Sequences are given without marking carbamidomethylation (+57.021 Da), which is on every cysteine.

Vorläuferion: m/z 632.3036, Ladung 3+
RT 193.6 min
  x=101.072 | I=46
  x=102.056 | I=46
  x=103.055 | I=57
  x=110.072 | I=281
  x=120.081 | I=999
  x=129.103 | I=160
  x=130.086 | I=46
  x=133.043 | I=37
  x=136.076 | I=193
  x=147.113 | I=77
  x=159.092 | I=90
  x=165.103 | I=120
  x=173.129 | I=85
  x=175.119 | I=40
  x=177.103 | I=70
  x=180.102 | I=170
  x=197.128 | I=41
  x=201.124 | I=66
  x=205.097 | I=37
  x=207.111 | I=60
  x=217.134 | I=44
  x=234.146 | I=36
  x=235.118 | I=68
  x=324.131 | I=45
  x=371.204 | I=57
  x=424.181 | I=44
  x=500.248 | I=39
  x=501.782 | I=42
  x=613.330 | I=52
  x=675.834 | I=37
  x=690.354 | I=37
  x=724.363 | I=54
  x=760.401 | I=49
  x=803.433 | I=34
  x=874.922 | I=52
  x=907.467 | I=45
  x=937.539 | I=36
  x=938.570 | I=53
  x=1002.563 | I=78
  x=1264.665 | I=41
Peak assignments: 147.113 is y1, 234.146 is y2, 371.204 is y3, 500.248 is y4, 613.330 is y5, 760.401 is y6, 907.467 is y7, 1264.665 is y10, 129.103 is y1-H2O, 130.086 is y1-NH3, 177.103 is y3-H2O++, 235.118 is int(HP), 324.131 is int(ADH), 110.072 is imm. H, 120.081 is imm. F, 133.043 is imm. C(cam)
Assignment: FCADHPFLFFIQ(deam)HSK
P(correct): 99%
Mods: deamidation on Q12
Chemical formula: C91H123N21O22S
Theoretical neutral mass: 1893.8872 Da
Share of listed intensity explained: 57%
Protein: Serpin B6 (SERPINB6, P35237)
Neutral mass: 1893.889 Da

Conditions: The sample was obtained from Homo sapiens. Experimental condition: material: cells; extract: HLA class I bound peptides (immunoprecipitation); fraction: SCX fraction 3. Fragmentation used: HCD.